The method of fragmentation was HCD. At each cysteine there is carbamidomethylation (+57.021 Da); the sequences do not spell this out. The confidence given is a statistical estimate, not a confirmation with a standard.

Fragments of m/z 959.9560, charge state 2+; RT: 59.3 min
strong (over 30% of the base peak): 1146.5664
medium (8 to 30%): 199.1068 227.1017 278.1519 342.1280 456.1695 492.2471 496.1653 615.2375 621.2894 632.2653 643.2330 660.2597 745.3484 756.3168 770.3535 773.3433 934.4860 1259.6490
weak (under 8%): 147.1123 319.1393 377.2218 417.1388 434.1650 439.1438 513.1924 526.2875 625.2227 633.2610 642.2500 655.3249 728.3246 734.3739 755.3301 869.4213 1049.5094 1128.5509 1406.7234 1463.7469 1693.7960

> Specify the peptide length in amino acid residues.
17 residues long.

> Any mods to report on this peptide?
No, none to report.

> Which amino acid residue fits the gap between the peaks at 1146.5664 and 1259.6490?
The gap is 113.0826, which matches leucine or isoleucine (L/I), residue mass 113.0841.

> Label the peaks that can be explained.
147.1123: y1
199.1068: a2
227.1017: b2
278.1519: y2
319.1393: internal-NGF
342.1280: b3
377.2218: y3
434.1650: internal-DNGF
439.1438: b4-NH3
456.1695: b4
492.2471: y4
496.1653: b5-NH3
513.1924: b5
526.2875: internal-PDSLL
621.2894: y5
632.2653: a6
642.2500: b6-H2O
643.2330: b6-NH3
655.3249: internal-PDSLLE
660.2597: b6
734.3739: y6
745.3484: a7
755.3301: b7-H2O
756.3168: b7-NH3
773.3433: b7
934.4860: y8
1049.5094: y9
1128.5509: y10-H2O
1146.5664: y10
1259.6490: y11
1406.7234: y12
1463.7469: y13

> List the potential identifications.
PEDNGFIPDSLLEDVMK
Certainty: 0.99

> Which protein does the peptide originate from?
Ubiquitin carboxyl-terminal hydrolase MINDY-3 (MINDY3, Q9H8M7), residues 317 to 333.

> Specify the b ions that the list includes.
b2, b3, b4, b5, b6 and b7.

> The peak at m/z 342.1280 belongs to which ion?
The peak at m/z 342.1280 is assigned to b3, which represents the first 3 residues (PED), charge 1+.